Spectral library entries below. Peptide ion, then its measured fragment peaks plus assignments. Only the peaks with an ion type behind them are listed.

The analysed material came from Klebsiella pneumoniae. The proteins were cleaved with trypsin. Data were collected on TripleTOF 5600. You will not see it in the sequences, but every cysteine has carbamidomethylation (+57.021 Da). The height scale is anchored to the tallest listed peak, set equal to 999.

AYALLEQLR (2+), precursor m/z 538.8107
86.094	258	Imm-L/I
207.111	999	a2
235.105	429	b2
271.179	56	y2-NH3
288.205	70	y2
371.196	85	int. LEQ
398.251	67	y3-H2O
416.263	280	y3
484.280	56	int. LLEQ
527.291	56	y4-H2O
545.305	235	y4
658.395	420	y5
771.471	304	y6
824.501	22	y7-H2O
842.515	295	y7
Chance of being right: 99%

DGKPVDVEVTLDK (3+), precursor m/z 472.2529
84.046	146	Imm-E-H2O
102.054	205	Imm-E
147.110	274	y1
244.128	410	y2-H2O
245.114	176	y2-NH3
262.138	890	y2
301.151	146	b3
312.157	999	int. PVD
330.164	351	int. EVT
375.227	410	y3
411.224	331	int. PVDV
429.235	117	int. VEVT
440.251	177	int. KPVD
476.271	702	y4
497.268	242	b5
540.265	146	int. PVDVE
575.343	557	y5
612.308	468	b6
686.372	263	y6-H2O
704.384	389	y6
840.425	147	b8
Chance of being right: 99%

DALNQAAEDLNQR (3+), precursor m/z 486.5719
84.044	234	Imm-E-H2O
86.098	508	Imm-L/I
101.072	169	Imm-Q
102.054	138	Imm-E
159.075	307	a2
175.120	401	y1
286.151	291	y2-NH3
300.159	184	b3
400.198	307	y3-NH3
414.191	204	b4
414.210	153	y7-H2O++
417.220	510	y3
530.305	999	y4
542.248	215	b5
628.309	107	y5-NH3
645.323	357	y5
756.367	307	y6-H2O
774.379	326	y6
845.414	92	y7
916.439	131	y8
Chance of being right: 99%